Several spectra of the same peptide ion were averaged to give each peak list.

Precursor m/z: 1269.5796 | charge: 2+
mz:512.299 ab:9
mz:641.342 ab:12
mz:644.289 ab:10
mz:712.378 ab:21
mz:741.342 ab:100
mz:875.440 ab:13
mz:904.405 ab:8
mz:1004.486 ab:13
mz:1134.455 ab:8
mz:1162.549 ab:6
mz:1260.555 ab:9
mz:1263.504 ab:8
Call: AVEVLEAYEGTLEDDYPPENER
Reliability: 99%
Chemical formula: C110H164N26O43
Ion assignments: 512.299: b5; 641.342: b6; 644.289: y5; 712.378: b7; 741.342: y6; 875.440: b8; 904.405: y7; 1004.486: b9; 1134.455: y9; 1162.549: b11; 1260.555: prec-H2O++; 1263.504: y10

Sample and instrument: In terms of species, the sample is from Zea mays. The peptide ions were fragmented by CID.